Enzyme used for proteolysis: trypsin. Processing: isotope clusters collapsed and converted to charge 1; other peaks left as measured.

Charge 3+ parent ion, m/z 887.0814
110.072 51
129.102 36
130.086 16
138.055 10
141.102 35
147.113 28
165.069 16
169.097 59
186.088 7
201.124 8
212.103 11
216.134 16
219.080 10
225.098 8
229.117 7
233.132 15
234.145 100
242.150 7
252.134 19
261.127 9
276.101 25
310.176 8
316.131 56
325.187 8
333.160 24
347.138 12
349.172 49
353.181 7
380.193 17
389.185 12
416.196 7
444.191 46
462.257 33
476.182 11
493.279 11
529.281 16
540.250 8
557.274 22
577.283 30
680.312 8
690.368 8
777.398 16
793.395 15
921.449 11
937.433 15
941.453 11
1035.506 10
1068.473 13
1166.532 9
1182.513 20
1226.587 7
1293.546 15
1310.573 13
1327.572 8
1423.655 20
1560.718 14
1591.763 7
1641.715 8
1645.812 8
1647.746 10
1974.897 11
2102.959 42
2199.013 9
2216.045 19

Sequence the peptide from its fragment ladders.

The precursor at m/z 887.0814 with charge 3+ has a neutral mass of 2658.222 Da.

The y series is read from the C-terminus and starts from water plus a proton (19.018):
y1 147.113: +128.095 = K
y2 234.145: +87.032 = S
y3 349.172: +115.027 = D
y4 462.257: +113.085 = L/I
y5 577.283: +115.026 = D
y6 690.368: +113.085 = L/I
y7 777.398: +87.030 = S
y8 937.433: +160.035 = C(+57.02)
y9 1068.473: +131.040 = M
y10 1182.513: +114.040 = N
y11 1310.573: +128.060 = Q
y12 1423.655: +113.082 = L/I
y13 1560.718: +137.063 = H
y14 1647.746: +87.028 = S
y(n) 1974.897: +327.151 = an unresolved gap
y(n) 2102.959: +128.062 = a gap consistent with Q, or A + G
y(n) 2216.045: +113.086 = L/I
Whole peptide (MH+) minus the last y ion: 443.18 = an unresolved gap

b series, N-terminal residue first, counted from a proton (1.007):
b2 169.097: +168.090 = a gap consistent with A + P
b3 316.131: +147.034 = M(+15.99)
b4 444.191: +128.060 = Q
b5 557.274: +113.083 = L/I
b(n) 941.453: +384.179 = an unresolved gap
b(n) 1591.763: +650.310 = an unresolved gap

From b 941.453, y 1974.897 and the neutral mass: 256.11 = tentatively Q + Q
From b 941.453, y 1647.746 and the neutral mass: 71.04 = A

So far the sequence reads <gap 168.090>M(+15.99)QL<gap 128.062><gap 256.11>ASHLQNMC(+57.02)SLDLDSK, with masses in place of the unread parts. Each L may be isoleucine.

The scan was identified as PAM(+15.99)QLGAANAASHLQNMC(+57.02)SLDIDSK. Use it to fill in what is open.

168.090 Da is PA, whose residues add up to 168.090.
128.062 Da is GA, whose residues add up to 128.059.
256.11 Da is ANA, whose residues add up to 256.117.
Total: 2658.220 Da calculated, 2658.222 Da from the precursor.

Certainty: 0.99
Ion assignments: imm(H) = 110.07, y1-H2O = 129.10, y1-NH3 = 130.09, a2 = 141.10, y1 = 147.11, b2 = 169.10, AN internal = 186.09, SL internal = 201.12, y2-H2O = 216.13, AM(+15.99) internal = 219.08, SH internal = 225.10, LD internal = 229.12, y2 = 234.15, QL internal = 242.15, b3-CH4SO = 252.13, M(+15.99)Q internal = 276.10, b3 = 316.13, AM(+15.99)Q internal = 347.14, y3 = 349.17, b4-CH4SO = 380.19, M(+15.99)QL internal = 389.19, a4 = 416.20, b4 = 444.19, y4 = 462.26, C(+57.02)SLD internal = 476.18, b5-CH4SO = 493.28, a5 = 529.28, b5-NH3 = 540.25, b5 = 557.27, y5 = 577.28, y6 = 690.37, y7 = 777.40, y8 = 937.43, b10 = 941.45, y9 = 1068.47, y10 = 1182.51, y11-NH3 = 1293.55, y11 = 1310.57, y12 = 1423.66, y13 = 1560.72, b16 = 1591.76, y14 = 1647.75, y18 = 1974.90, y20 = 2102.96, y21-NH3 = 2199.01, y21 = 2216.05